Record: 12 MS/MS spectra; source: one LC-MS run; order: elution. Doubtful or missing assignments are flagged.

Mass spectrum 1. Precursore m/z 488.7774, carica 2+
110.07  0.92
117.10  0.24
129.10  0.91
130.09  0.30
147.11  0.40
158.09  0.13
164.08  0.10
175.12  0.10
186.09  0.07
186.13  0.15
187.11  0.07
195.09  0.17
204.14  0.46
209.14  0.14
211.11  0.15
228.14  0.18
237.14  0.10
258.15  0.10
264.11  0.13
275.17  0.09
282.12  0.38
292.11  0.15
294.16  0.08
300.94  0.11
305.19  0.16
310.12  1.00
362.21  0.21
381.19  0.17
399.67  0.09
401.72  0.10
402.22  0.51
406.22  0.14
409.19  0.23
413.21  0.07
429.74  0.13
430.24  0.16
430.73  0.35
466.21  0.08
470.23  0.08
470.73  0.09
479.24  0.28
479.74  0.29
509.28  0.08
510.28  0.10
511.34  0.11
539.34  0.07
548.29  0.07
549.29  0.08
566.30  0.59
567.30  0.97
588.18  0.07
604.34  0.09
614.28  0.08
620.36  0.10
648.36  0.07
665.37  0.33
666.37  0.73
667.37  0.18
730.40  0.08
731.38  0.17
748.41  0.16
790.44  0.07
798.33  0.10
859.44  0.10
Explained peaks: 129.10 (y1-H2O); 147.11 (y1); 130.09 (y1-NH3); 228.14 (b2); 731.38 (y6-NH3); 430.24 (y7-H2O²⁺+i); 748.41 (y6); 211.11 (b2-NH3); 406.22 (y3); 429.74 (y7-H2O²⁺); 620.36 (y5); 258.15 (y2-NH3); 859.44 (y7-NH3); 275.17 (y2); 730.40 (y6-H2O)
Putative peptide: VQQTLMQK via the M+1 peak
Est. probability: 0.75
Other contenders: none in contention
Measured neutral mass: 975.540 Da (M+1 peak)

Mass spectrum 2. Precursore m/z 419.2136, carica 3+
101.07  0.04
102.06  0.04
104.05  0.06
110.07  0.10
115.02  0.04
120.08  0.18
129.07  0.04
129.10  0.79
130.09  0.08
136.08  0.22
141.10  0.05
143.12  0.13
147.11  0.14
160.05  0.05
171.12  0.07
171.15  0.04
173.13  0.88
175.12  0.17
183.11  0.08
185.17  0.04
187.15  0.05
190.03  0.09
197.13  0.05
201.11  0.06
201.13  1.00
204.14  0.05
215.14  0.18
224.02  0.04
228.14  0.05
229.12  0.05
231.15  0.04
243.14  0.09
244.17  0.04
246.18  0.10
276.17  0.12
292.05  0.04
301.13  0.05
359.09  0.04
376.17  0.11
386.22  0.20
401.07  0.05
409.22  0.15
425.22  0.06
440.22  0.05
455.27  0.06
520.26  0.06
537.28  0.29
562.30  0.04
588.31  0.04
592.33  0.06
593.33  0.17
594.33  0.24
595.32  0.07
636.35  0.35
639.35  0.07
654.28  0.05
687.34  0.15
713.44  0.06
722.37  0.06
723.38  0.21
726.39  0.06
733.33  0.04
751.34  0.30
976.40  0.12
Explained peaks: 201.13 (a2); 129.10 (y1-H2O); 751.34 (y7); 120.08 (imm(F)); 687.34 (y7-CH4SO); 147.11 (y1); 376.17 (y7²⁺); 130.09 (y1-NH3); 104.05 (imm(M)); 229.12 (b2); 440.22 (y8²⁺); 654.28 (y6); 733.33 (y7-H2O)
Putative peptide: DLFKPSGDM(+15.99)TK via the M+1 peak
Est. probability: 0.80
Other contenders: none in contention
Measured neutral mass: 1254.619 Da (M+1 peak)

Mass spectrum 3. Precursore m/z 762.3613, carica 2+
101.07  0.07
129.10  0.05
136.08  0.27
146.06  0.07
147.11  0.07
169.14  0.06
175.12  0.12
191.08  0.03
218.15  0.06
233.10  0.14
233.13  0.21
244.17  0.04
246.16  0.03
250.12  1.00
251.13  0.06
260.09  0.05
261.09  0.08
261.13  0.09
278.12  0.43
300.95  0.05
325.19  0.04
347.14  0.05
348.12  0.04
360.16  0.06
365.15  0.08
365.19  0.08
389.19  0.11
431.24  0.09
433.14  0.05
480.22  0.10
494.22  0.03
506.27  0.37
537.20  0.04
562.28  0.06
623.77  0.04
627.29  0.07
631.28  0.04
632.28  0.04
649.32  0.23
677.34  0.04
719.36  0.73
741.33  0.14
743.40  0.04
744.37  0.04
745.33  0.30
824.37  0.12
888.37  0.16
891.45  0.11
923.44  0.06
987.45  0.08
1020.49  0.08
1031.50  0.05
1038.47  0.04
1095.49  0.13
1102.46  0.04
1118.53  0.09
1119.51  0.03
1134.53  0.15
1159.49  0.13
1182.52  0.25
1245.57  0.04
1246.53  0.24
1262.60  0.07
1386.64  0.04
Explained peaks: 649.32 (y6); 233.13 (a2); 1134.53 (y10); 175.12 (y1); 389.19 (b3); 891.45 (y8); 431.24 (y4); 261.13 (b2); 1020.49 (y9); 101.07 (imm(Q)); 1262.60 (y11); 562.28 (y5); 632.28 (b5); 325.19 (b3-CH4SO); 1245.57 (y11-NH3); 246.16 (y2)
Putative peptide: M(+15.99)LQNEEISMGQAR via the M+1 peak
Est. probability: 0.99
Other contenders: none in contention
Measured neutral mass: 1522.708 Da (M+1 peak)
Order not shown by the fragments: M1-L2, E6-I7, G10-Q11

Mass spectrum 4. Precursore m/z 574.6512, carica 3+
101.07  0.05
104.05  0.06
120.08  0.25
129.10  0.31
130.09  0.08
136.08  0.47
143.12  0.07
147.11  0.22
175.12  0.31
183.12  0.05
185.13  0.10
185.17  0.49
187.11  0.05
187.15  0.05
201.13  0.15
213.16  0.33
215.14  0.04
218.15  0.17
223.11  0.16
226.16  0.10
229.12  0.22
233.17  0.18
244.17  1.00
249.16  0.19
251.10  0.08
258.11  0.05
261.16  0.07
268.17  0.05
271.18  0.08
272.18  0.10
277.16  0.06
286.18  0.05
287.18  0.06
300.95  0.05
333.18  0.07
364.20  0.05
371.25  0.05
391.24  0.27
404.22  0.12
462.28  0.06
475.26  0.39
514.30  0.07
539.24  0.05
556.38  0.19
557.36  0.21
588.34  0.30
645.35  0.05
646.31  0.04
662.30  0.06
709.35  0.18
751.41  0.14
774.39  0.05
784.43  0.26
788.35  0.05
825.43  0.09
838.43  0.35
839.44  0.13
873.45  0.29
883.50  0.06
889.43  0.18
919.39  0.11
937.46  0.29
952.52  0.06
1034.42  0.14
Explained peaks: 136.08 (imm(Y)); 475.26 (y5); 838.43 (y8); 129.10 (y1-H2O); 588.34 (y6); 784.43 (b7); 147.11 (y1); 218.15 (y2); 201.13 (y2-NH3); 751.41 (y7); 404.22 (y4); 130.09 (y1-NH3); 333.18 (y3); 952.52 (b9-H2O); 883.50 (b8); 101.07 (imm(Q)); 258.11 (internal AAD)
Putative peptide: KLLDEQGVSYIAADAK via the M+1 peak
Est. probability: 0.99
Other contenders: none in contention
Measured neutral mass: 1720.932 Da (M+1 peak)
Order not shown by the fragments: K1-G7

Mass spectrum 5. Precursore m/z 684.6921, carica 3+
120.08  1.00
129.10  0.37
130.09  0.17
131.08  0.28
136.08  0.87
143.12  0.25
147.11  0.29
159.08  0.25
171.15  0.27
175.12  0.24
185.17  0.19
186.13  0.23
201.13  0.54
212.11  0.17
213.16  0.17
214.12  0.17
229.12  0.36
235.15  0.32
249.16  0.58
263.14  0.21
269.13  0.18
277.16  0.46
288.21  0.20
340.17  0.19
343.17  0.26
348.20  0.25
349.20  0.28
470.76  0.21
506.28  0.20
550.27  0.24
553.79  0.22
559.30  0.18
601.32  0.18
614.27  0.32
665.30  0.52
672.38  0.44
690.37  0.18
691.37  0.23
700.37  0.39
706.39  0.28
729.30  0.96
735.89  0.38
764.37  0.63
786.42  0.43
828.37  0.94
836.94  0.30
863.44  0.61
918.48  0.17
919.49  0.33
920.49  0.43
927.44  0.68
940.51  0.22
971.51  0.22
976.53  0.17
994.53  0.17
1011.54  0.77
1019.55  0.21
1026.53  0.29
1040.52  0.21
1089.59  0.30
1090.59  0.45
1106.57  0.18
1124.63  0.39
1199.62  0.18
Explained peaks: 729.30 (y5); 828.37 (y6); 136.08 (imm(Y)); 1011.54 (b10); 927.44 (y7); 764.37 (y6-CH4SO); 863.44 (y7-CH4SO); 665.30 (y5-CH4SO); 672.38 (b6); 1124.63 (b11); 614.27 (y4); 175.12 (y1); 550.27 (y4-CH4SO); 186.13 (b2); 940.51 (b9); 470.76 (b9²⁺); 1040.52 (y8); 506.28 (b10²⁺); 340.17 (internal PNGA); 269.13 (internal PNG); 559.30 (b5); 976.53 (y8-CH4SO)
Putative peptide: GKIEMLPNGAIVVDEYM(+15.99)R via the M+1 peak
Est. probability: 0.99
Other contenders: none in contention
Measured neutral mass: 2051.054 Da (M+1 peak)
Order not shown by the fragments: G1-K2, I3-M5, P7-G9, E15-M17

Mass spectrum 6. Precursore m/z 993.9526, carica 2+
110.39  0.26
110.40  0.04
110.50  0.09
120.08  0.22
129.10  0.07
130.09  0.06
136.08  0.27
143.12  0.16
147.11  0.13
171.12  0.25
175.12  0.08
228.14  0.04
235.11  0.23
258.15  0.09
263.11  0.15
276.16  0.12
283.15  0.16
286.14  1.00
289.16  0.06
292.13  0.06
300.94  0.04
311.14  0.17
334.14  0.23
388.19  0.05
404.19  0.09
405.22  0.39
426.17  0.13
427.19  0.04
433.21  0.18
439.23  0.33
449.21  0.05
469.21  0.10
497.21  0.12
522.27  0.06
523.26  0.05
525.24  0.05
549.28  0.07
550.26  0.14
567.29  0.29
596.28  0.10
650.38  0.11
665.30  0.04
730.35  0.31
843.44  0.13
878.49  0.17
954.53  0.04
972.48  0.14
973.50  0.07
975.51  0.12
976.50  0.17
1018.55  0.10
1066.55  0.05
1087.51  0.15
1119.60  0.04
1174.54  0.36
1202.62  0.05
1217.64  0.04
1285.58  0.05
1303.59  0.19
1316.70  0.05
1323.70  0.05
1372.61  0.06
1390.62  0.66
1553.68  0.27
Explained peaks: 286.14 (b3); 1390.62 (y11); 405.22 (a4); 1174.54 (y9); 439.23 (y3); 730.35 (y5); 567.29 (y4); 136.08 (imm(Y)); 1553.68 (y12); 171.12 (b2); 334.14 (internal ADF); 235.11 (internal DF-CO); 120.08 (imm(F)); 1303.59 (y10); 433.21 (b4); 311.14 (internal FY); 143.12 (a2); 283.15 (internal FY-CO); 263.11 (internal DF); 1087.51 (y8); 550.26 (y4-NH3); 972.48 (y7); 147.11 (y1); 426.17 (internal DFY); 843.44 (y6); 497.21 (internal ADFY); 276.16 (y2); 596.28 (b5); 258.15 (a3); 129.10 (y1-H2O); 130.09 (y1-NH3); 292.13 (internal YQ); 1372.61 (y11-H2O); 1285.58 (y10-H2O); 665.30 (b6-H2O)
Putative peptide: VADFYSESDELYQYEK via the M+1 peak
Est. probability: 0.99
Other contenders: none in contention
Measured neutral mass: 1985.891 Da (M+1 peak)
Order not shown by the fragments: V1-A2

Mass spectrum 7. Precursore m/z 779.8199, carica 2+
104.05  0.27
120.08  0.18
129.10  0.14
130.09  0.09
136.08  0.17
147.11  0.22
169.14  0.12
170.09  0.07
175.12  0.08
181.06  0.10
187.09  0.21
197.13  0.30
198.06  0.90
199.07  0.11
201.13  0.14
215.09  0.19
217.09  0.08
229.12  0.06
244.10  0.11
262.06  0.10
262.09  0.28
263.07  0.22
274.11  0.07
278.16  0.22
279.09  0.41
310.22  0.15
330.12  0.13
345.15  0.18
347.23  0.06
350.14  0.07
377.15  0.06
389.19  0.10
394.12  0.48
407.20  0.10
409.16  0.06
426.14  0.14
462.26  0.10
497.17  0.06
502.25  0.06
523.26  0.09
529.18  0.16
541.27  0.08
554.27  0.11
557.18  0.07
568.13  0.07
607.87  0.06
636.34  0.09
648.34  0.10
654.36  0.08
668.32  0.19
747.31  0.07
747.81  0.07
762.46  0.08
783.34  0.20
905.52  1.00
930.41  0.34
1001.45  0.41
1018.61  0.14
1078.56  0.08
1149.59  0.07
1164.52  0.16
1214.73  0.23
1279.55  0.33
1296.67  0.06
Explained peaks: 394.12 (b3); 279.09 (b2); 1001.45 (y8); 930.41 (y7); 1279.55 (y10); 104.05 (imm(M)); 147.11 (y1); 278.16 (y2); 783.34 (y6); 668.32 (y5); 215.09 (b2-CH4SO); 120.08 (imm(F)); 136.08 (imm(Y)); 1164.52 (y9); 529.18 (a4); 426.14 (internal M(+15.99)DY); 129.10 (y1-H2O); 330.12 (b3-CH4SO); 554.27 (y4); 407.20 (y3); 389.19 (y3-H2O); 130.09 (y1-NH3); 350.14 (internal DYA); 557.18 (b4); 377.15 (internal FDN)
Putative peptide: MM(+15.99)DYAFDNFEMK via the M+1 peak
Est. probability: 0.70
Other contenders: M(+15.99)MDYAFDNFEMK via the M+1 peak 0.30
Measured neutral mass: 1557.625 Da (M+1 peak)

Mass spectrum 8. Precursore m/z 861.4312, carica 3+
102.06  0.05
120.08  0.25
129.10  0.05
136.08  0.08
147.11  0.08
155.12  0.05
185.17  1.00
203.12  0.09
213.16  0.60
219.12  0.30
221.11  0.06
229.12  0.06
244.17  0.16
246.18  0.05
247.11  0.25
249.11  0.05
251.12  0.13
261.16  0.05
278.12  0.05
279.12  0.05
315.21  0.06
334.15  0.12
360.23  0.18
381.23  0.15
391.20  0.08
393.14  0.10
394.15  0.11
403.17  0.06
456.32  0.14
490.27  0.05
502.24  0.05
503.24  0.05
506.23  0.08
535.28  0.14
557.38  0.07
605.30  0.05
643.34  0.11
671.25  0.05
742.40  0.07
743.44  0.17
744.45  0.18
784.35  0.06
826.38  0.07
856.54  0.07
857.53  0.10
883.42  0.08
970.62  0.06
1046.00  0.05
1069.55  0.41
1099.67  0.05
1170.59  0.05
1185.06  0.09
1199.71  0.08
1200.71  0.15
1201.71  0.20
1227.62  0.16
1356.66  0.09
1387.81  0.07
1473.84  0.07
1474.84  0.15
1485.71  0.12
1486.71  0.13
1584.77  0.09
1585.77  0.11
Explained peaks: 185.17 (a2); 213.16 (b2); 1069.55 (y9); 120.08 (imm(F)); 360.23 (b3); 244.17 (y2); 1227.62 (y11); 381.23 (y3); 535.28 (y9²⁺); 1486.71 (y13+i); 251.12 (internal FM-CO); 1485.71 (y13); 394.15 (internal FMD); 1585.77 (y14+i); 393.14 (internal DGGY); 1584.77 (y14); 1356.66 (y12); 883.42 (b8); 147.11 (y1); 391.20 (internal GGYI); 136.08 (imm(Y)); 742.40 (y6); 229.12 (internal VE); 261.16 (internal IF); 102.06 (imm(E)); 279.12 (internal FM); 1170.59 (y10); 605.30 (y11-H2O²⁺); 278.12 (internal GGY); 129.10 (y1-H2O)
Putative peptide: VIFMDGGYIVEEGTPTEVFDHPK via the M+2 peak
Est. probability: 0.99
Other contenders: none in contention
Measured neutral mass: 2581.272 Da (M+2 peak)
Order not shown by the fragments: V1-I2, M4-Y8, P15-E17, V18-D20

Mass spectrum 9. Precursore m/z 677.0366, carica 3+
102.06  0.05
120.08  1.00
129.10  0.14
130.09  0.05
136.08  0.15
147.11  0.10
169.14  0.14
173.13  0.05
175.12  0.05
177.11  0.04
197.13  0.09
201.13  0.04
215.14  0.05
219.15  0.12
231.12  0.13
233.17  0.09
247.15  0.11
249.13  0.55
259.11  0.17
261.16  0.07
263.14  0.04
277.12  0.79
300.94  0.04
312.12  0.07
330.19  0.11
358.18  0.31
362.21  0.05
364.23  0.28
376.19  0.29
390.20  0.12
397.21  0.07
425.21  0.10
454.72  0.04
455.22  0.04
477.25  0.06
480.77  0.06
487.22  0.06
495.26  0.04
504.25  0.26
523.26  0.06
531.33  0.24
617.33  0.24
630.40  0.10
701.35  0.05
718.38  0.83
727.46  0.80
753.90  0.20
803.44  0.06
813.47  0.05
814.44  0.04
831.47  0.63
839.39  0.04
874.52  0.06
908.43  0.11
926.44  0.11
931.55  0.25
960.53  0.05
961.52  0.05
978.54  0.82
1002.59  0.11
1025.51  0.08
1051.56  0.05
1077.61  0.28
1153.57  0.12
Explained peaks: 120.08 (imm(F)); 727.46 (y7); 364.23 (y7²⁺); 504.25 (b9-H2O²⁺); 931.55 (y9); 531.33 (y5); 136.08 (imm(Y)); 1153.57 (b11); 1002.59 (y10); 926.44 (b8); 908.43 (b8-H2O); 630.40 (y6); 1025.51 (b9); 397.21 (b4-NH3); 874.52 (y8); 175.12 (y1); 455.22 (b8-H2O²⁺+i); 454.72 (b8-H2O²⁺)
Putative peptide: KIDGDFYSVAGFPVSVVAR via the M+2 peak
Est. probability: 0.99
Other contenders: none in contention
Measured neutral mass: 2028.088 Da (M+2 peak)
Order not shown by the fragments: K1-S8, S15-A18

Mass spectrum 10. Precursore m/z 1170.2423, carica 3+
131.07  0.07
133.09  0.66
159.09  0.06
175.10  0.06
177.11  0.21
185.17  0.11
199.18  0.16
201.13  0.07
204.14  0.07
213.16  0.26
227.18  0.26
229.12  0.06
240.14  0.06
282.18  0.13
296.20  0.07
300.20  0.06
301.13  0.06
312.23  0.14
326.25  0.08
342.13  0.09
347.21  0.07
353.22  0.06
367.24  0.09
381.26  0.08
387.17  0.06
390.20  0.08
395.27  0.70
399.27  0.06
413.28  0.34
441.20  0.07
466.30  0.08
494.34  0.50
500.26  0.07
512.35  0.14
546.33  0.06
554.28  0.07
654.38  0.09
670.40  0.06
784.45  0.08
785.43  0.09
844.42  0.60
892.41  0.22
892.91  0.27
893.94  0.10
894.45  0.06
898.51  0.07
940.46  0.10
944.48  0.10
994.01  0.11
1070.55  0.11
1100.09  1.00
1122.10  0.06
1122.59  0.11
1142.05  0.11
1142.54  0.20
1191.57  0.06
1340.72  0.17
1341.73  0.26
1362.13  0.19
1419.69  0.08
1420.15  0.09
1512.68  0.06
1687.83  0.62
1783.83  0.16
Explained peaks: 395.27 (b4-H2O); 413.28 (b4); 892.91 (y15²⁺+i); 227.18 (b2); 892.41 (y15²⁺); 1142.54 (y20²⁺+i); 1362.13 (y24²⁺); 199.18 (a2); 1783.83 (y15); 282.18 (internal ALP); 1142.05 (y20²⁺); 342.13 (internal PED); 390.20 (y4); 784.45 (b7); 1419.69 (b25-NH3²⁺); 466.30 (b5-H2O); 326.25 (b3); 204.14 (y2); 500.26 (internal PSMAL); 441.20 (internal PEDV); 300.20 (internal IVS); 159.09 (imm(W)); 1191.57 (y21²⁺); 670.40 (b6); 387.17 (internal PSMA)
Putative peptide: LIVSAWNPEDVPSMALPPC(+57.02)HSMFQFYVADGK via the M+2 peak
Est. probability: 0.50
Other contenders: LIVSAWN(+0.98)PEDVPSMALPPC(+57.02)HSMFQFYVADGK via the M+1 peak 0.35
Measured neutral mass: 3507.705 Da (M+2 peak)

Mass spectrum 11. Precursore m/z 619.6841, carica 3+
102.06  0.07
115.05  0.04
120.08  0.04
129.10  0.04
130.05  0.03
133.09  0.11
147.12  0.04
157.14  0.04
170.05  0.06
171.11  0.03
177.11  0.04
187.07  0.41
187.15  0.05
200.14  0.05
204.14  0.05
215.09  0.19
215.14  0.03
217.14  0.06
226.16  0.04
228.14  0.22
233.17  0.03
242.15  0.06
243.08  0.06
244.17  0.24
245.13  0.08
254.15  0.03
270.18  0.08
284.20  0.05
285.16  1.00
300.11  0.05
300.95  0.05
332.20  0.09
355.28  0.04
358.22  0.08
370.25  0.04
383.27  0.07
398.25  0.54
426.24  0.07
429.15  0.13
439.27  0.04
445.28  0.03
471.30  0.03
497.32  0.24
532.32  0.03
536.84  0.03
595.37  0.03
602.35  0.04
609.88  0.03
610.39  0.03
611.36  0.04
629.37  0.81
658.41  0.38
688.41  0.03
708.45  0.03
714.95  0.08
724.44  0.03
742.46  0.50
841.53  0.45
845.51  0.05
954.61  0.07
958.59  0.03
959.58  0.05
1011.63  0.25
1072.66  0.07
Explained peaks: 658.41 (y11²⁺); 244.17 (y2); 215.09 (a2); 429.15 (b4); 714.95 (y12²⁺); 102.06 (imm(E)); 243.08 (b2); 845.51 (y7); 300.11 (b3); 226.16 (y2-H2O); 120.08 (imm(F)); 129.10 (y1-H2O); 147.12 (y1); 958.59 (y8); 595.37 (y5); 708.45 (y6); 609.88 (y10²⁺)
Putative peptide: C(+39.99)VGEIPFLLHITHLPK
Est. probability: 0.75
Other contenders: none in contention
Measured neutral mass: 1856.030 Da

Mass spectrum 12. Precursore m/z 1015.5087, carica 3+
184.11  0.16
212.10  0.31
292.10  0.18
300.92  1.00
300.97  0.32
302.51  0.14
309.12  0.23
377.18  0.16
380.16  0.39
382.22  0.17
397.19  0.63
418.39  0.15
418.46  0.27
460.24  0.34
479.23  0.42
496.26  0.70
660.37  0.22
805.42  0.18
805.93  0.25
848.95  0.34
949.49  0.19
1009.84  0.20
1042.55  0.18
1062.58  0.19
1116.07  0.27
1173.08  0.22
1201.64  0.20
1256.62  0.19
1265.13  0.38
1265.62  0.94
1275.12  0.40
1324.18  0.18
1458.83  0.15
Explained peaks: none
Putative peptide: unknown
Measured neutral mass: 3043.504 Da

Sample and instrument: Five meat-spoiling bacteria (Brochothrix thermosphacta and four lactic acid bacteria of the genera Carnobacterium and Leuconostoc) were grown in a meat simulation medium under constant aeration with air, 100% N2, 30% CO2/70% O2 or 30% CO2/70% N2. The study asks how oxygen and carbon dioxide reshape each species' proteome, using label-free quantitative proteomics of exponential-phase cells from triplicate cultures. Sample conditions: material: bacterial cells; medium: meat simulation medium; time: exponential growth phase. Digest: trypsin. The instrument in this experiment was Q Exactive HF-X; ions were fragmented by HCD.